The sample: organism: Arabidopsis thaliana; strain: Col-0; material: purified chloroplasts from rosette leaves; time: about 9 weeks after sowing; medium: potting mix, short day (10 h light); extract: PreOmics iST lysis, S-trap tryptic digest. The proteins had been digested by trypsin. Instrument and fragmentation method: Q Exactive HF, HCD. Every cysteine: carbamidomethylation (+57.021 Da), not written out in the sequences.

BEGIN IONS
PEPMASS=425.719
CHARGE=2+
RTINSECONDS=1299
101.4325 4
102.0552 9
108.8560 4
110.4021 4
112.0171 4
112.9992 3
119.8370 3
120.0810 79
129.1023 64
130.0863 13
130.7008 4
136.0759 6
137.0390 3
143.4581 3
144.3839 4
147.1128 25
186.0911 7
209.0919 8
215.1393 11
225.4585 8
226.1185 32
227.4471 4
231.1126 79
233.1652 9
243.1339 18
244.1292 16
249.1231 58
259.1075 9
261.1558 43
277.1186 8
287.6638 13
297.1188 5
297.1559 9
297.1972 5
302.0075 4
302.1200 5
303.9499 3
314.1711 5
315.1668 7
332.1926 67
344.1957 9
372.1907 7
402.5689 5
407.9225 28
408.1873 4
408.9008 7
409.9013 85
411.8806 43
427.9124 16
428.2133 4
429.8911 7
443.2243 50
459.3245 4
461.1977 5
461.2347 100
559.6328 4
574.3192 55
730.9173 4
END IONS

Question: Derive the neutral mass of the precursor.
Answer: Multiplying (m/z − 1.00728) by 2 gives a neutral mass of 849.423 Da.

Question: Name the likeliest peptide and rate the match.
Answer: EFIEANK
Confidence: 0.99

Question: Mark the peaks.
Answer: 102.0552 -> a1; 120.0810 -> Imm-F; 129.1023 -> y1-H2O; 130.0863 -> y1-NH3; 147.1128 -> y1; 215.1393 -> IE-CO internal; 243.1339 -> IE internal; 244.1292 -> y2-NH3; 249.1231 -> a2; 259.1075 -> b2-H2O; 261.1558 -> y2; 277.1186 -> b2; 287.6638 -> y5 2+; 314.1711 -> IEA internal; 315.1668 -> y3-NH3; 332.1926 -> y3; 372.1907 -> b3-H2O; 428.2133 -> IEAN internal; 443.2243 -> y4-H2O; 461.2347 -> y4; 574.3192 -> y5

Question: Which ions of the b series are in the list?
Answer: b2.

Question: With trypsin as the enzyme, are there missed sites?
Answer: It has none.

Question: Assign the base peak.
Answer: What appears at m/z 461.2347 is y4, namely the last 4 residues (EANK), charge 1+.

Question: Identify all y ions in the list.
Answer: y1, y2, y3, y4 and y5.